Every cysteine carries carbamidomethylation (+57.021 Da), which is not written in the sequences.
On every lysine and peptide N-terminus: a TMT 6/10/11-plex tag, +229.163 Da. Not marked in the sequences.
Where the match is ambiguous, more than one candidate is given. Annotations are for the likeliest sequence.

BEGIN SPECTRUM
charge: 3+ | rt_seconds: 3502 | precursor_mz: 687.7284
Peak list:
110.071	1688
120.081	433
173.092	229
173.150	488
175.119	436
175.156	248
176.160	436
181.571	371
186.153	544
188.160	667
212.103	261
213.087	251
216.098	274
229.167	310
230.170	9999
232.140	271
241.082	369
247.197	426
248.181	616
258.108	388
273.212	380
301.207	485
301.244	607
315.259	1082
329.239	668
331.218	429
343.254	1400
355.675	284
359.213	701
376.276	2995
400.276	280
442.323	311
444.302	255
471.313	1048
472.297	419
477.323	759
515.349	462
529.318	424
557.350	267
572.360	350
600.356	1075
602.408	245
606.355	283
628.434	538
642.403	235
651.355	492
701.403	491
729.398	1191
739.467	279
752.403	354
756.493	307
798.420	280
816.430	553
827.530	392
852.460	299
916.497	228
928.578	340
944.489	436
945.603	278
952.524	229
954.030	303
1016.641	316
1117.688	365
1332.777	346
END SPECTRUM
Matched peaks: [(376.276, "y1 +K"), (945.603, "y6"), (1016.641, "y7 +A"), (1117.688, "y8 +T"), (1332.777, "y10 +SQ"), (343.254, "b1 +L"), (471.313, "b2 +Q"), (600.356, "b3 +E"), (729.398, "b4 +E"), (816.430, "b5 +S"), (944.489, "b6 +Q"), (515.349, "y2-NH3"), (628.434, "y3-NH3"), (756.493, "y4-NH3"), (827.530, "y5-NH3"), (928.578, "y6-NH3"), (798.420, "b5-H2O"), (315.259, "a1"), (572.360, "a3"), (701.403, "a4"), (916.497, "a6"), (230.170, "tag ion")]
Peptide candidates:
1. LQEESQTATAQLRK (0.99)
Mods: only the fixed ones; Calculated monoisotopic mass: 2060.1632 Da; Backbone bonds with an ion: 9 of 13; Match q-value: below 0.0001; From protein: Signal-induced proliferation-associated 1-like protein 2 (Sipa1l2, Q80TE4); Protein positions: 1696-1709; Protein's organism: Mus musculus; Precursor neutral mass: 2060.163 Da; Order not fixed by the main ion series: T9-R13

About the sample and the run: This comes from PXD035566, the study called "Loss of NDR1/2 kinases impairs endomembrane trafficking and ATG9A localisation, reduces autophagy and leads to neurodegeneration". Sample from Mus musculus. Sample details: strain: C57BL/6J background; material: hippocampus; time: postnatal day 20; extract: total proteome (phospho-enrichment flow-through), high-pH reversed-phase fraction; tmt mix: 5 control and 5 Ndr1/2 double knockout hippocampi; fraction: high-pH fraction 4. Enzyme used for proteolysis: trypsin. Recorded with HCD fragmentation (instrument: Orbitrap Eclipse).